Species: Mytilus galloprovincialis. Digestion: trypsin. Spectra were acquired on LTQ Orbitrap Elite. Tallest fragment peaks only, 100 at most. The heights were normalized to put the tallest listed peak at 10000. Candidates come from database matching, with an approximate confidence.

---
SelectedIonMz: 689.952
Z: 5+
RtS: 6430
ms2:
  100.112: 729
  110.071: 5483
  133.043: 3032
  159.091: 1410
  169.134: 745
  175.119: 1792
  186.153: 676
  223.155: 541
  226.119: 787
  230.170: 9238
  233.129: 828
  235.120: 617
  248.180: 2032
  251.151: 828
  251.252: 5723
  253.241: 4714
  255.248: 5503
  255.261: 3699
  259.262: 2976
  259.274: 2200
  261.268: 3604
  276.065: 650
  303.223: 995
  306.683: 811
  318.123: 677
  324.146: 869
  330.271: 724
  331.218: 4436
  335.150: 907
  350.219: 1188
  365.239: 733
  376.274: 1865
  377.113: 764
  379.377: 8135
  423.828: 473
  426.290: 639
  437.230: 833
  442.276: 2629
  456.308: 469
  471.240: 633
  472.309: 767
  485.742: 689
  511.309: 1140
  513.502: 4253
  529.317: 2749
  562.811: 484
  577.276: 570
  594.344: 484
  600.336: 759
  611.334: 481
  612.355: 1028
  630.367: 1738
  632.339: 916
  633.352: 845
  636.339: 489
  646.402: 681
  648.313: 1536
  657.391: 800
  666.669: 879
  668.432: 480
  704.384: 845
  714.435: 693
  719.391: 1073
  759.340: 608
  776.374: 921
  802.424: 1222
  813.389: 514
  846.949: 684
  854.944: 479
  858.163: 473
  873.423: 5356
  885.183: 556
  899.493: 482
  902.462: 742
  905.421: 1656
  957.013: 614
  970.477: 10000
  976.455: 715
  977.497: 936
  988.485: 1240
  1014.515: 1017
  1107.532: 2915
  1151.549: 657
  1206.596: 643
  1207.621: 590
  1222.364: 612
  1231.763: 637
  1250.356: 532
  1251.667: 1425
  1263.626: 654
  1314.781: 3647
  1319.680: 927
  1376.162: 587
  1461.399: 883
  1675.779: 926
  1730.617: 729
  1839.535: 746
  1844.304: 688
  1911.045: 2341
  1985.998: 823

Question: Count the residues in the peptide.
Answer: 25 amino acid residues.

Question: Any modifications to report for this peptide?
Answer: Yes, the peptide has a TMT 6/10/11-plex tag on the N-terminus, carbamidomethylation on C5, carbamidomethylation on C8, a TMT 6/10/11-plex tag on K10 and carbamidomethylation on C24.

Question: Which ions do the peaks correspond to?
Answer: y8 (970.477), tag ion (230.170), imm(H) (110.071), y7 (873.423), b1 (331.218), imm(C(cam)) (133.043), y9 (1107.532), b3 (529.317), y1 (175.119), b4 (630.367), b6 (905.421), y5 (648.313), imm(W) (159.091), int HLV (350.219), b3-H2O (511.309), b4-H2O (612.355), a1 (303.223), y11 (1319.680), y6 (776.374), int C[Carbamidomethyl]NK[TMT6plex] (632.339), y2 (335.150), int PVWHL (633.352), int WHL (437.230), int TC[Carbamidomethyl]D (377.113), b12++ (902.462), b7 (976.455), y8++ (485.742), y2-NH3 (318.123), y10 (1206.596), y6-NH3 (759.340), y4 (577.276), int PPQALE (636.339), int NK[TMT6plex]PV (668.432)

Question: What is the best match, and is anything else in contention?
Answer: [TMT6plex]-TPTTC[Carbamidomethyl]DAC[Carbamidomethyl]NK[TMT6plex]PVWHLVHPPQALEC[Carbamidomethyl]R (firm)

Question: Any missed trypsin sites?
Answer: None were missed.